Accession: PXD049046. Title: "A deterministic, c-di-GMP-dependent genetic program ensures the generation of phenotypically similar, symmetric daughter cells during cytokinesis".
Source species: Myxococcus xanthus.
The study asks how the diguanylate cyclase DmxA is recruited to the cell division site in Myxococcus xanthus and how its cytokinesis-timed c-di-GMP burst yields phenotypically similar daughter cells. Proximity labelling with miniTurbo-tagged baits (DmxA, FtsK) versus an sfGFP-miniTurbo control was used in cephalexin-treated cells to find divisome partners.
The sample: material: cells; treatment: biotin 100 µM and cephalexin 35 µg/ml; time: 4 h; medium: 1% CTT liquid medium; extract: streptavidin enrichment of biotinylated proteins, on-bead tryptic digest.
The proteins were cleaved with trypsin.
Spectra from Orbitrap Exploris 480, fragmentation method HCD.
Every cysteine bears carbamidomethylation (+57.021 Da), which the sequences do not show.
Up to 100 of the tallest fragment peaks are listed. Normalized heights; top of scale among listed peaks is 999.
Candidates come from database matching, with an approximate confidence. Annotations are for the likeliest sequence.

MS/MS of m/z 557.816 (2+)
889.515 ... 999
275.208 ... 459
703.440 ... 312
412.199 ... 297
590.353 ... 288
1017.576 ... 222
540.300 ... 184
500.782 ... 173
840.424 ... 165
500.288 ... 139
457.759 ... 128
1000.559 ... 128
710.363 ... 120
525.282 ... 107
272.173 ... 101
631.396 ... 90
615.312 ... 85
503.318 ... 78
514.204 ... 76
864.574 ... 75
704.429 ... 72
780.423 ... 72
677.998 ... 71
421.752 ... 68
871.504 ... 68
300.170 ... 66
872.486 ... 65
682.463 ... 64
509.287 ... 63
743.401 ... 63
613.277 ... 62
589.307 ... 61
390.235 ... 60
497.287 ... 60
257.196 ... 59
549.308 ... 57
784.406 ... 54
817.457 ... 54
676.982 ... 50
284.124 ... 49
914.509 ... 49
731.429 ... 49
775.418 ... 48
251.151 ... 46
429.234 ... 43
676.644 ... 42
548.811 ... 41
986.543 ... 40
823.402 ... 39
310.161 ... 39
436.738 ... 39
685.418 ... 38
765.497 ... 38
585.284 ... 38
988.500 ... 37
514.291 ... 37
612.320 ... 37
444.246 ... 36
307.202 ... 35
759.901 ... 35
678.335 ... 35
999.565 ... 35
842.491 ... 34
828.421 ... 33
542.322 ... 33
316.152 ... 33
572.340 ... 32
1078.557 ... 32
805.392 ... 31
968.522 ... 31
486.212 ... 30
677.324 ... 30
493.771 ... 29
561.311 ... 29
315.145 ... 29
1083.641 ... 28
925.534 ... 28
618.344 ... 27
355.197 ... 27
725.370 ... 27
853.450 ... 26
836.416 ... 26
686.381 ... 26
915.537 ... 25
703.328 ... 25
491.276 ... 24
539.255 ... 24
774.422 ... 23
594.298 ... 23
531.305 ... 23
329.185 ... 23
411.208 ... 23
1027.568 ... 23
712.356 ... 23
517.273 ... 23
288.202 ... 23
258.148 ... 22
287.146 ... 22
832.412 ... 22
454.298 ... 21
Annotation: y2 at 275.208, y3 at 390.235, y4 at 503.318, y5 at 590.353, y6 at 703.440, y7 at 889.515, y8 at 1017.576, y8(2+) at 509.287, b3 at 412.199, b4 at 525.282, b5 at 612.320, b7 at 840.424, b8 at 968.522, y2-18 at 257.196, y5-18 at 572.340, y6-18 at 685.418, y7-18 at 871.504, y7-17 at 872.486, y8-18 at 999.565, y8-18(2+) at 500.288, y8-17(2+) at 500.782, b5-18 at 594.298, b7-17 at 823.402, a4 at 497.287, prec-18(2+) at 548.811, prec-17(2+) at 549.308, internal-WI at 300.170, internal-QW at 315.145, internal-SLD at 316.152, internal-ISLD at 429.234, internal-SLDK at 444.246
Interpretation: PQWISLDKK, 99%
Modifications: none
Chemical formula: C52H83N13O14
Calculated monoisotopic mass: 1113.6182 Da
Share of listed intensity explained: 56%
Backbone bonds with an ion: 8 of 8
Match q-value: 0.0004
Specificity: one end was not made by the enzyme
Order not fixed by the main ion series: none